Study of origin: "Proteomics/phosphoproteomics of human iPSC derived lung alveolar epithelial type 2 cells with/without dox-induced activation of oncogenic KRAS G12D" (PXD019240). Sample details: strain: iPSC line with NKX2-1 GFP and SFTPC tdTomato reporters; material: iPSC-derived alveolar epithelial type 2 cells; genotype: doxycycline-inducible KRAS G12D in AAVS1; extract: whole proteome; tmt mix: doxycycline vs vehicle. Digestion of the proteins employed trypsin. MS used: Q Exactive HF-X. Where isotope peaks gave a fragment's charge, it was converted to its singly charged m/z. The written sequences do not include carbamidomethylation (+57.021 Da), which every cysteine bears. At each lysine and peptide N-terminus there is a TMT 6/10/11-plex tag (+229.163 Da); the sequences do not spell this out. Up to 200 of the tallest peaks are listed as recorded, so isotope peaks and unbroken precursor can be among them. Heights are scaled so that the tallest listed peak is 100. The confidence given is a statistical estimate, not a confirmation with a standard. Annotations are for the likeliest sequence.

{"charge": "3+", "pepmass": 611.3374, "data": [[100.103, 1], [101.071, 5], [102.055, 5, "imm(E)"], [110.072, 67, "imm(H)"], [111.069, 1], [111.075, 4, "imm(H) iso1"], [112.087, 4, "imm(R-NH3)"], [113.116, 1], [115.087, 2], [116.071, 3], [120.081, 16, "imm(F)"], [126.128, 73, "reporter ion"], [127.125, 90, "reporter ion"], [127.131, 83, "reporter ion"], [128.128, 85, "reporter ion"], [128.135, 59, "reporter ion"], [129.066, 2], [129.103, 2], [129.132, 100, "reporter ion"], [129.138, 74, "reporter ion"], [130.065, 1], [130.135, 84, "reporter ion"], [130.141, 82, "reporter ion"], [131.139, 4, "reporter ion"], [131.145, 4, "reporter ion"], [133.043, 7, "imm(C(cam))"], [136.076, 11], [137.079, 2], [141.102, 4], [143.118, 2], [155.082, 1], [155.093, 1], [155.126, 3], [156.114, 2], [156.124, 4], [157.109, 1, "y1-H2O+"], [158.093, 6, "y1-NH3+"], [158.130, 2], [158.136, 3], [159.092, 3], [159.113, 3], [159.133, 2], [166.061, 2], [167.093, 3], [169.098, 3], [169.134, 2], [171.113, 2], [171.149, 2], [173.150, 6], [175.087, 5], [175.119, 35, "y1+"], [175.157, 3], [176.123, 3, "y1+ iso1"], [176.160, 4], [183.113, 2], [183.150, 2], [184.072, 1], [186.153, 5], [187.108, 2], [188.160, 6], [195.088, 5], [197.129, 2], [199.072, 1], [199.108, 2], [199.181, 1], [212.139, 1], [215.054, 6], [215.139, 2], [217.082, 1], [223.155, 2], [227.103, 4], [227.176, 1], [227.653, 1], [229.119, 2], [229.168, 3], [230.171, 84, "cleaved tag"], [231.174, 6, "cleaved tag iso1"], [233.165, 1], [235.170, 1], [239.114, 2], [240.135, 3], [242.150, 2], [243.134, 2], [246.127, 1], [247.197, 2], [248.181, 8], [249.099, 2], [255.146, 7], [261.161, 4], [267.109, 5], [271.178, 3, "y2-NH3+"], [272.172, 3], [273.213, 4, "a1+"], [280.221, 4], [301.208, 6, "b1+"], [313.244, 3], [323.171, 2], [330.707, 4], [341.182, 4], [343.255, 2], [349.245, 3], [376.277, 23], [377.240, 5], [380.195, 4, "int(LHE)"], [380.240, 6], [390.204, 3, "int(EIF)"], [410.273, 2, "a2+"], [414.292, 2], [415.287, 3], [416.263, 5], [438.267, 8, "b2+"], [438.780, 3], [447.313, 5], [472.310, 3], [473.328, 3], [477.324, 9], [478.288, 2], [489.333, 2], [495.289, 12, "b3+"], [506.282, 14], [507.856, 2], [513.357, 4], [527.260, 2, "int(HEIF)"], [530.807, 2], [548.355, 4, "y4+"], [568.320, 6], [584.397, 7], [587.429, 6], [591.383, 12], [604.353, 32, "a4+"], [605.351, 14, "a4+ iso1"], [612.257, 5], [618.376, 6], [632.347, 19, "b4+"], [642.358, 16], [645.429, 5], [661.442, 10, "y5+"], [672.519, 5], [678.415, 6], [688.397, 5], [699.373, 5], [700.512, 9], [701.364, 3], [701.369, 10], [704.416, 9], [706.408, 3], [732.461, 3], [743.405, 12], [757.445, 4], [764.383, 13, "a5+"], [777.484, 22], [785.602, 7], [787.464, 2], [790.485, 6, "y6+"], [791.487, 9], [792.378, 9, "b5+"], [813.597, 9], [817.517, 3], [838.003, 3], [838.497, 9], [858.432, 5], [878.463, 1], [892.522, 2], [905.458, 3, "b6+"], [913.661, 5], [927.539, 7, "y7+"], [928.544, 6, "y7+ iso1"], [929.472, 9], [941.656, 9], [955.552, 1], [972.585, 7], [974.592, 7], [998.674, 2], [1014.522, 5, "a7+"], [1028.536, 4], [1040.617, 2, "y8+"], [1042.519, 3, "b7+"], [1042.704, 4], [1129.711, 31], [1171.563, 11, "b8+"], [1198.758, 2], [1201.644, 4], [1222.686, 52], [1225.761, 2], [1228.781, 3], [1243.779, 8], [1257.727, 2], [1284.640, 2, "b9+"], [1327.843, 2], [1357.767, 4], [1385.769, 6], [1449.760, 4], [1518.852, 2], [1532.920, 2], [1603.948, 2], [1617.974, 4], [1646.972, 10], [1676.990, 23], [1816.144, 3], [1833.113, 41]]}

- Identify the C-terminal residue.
  Residue: arginine (R).

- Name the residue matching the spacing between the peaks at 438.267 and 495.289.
  The spacing comes out at 57.022. That corresponds to glycine (G), residue mass 57.021.

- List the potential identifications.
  {"AHGHCLHEIFLLR": "near certain, 99%"}